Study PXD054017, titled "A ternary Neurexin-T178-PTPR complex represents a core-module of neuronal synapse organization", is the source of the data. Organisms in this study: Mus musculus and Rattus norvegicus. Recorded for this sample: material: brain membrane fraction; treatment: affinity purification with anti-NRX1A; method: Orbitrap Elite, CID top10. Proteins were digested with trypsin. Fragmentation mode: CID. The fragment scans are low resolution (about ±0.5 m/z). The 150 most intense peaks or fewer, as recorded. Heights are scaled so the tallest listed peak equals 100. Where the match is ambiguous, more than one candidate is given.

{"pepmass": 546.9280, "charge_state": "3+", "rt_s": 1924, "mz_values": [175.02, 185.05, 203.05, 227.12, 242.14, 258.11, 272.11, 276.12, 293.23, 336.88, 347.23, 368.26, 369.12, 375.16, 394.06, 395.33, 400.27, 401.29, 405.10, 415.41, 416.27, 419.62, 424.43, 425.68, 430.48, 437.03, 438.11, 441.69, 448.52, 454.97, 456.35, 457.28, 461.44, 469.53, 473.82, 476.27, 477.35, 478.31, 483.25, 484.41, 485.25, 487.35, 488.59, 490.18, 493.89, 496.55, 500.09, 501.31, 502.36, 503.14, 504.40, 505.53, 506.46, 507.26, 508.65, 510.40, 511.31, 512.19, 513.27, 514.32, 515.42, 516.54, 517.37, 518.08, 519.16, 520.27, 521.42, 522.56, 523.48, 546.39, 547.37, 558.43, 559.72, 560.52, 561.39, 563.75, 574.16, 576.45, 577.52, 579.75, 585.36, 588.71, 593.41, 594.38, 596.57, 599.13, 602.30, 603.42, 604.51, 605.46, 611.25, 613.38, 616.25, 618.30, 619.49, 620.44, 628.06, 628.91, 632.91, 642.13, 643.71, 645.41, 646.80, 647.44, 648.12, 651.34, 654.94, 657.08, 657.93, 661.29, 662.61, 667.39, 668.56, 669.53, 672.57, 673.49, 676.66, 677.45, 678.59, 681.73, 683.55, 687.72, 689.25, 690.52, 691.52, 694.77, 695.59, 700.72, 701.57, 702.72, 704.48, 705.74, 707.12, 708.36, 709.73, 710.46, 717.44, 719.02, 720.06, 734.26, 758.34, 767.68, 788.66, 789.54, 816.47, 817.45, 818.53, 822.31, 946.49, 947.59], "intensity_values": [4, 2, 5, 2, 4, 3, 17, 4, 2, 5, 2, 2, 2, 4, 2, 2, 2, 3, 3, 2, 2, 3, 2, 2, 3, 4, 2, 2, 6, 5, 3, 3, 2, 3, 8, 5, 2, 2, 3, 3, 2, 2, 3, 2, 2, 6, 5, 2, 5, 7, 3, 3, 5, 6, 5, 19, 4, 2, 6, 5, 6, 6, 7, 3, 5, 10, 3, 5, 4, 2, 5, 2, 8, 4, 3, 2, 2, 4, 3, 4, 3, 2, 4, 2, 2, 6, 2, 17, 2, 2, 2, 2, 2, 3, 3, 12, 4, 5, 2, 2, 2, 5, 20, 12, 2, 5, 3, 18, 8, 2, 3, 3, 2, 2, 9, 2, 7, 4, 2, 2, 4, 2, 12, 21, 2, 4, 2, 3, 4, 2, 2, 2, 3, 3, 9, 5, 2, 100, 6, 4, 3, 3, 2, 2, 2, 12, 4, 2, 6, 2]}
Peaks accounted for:
ion	m/z
y15++	719.02
y14++	690.52
y13++	646.80
y10++	510.40
y12++	603.42
b7	620.44
y7	672.57
b2	203.05
y6	585.36
y7 isotope	673.49
Candidate peptides:
1. DSGSSSVFAESPGGKAR, very strong, 99%
Modified residues: none
Monoisotopic mass: 1637.7645 Da
Bond coverage: 7 of 16
Precursor neutral mass: 1637.762 Da
Order not shown by the fragments: D1-S2, S6-V7, F8-E10, P12-R17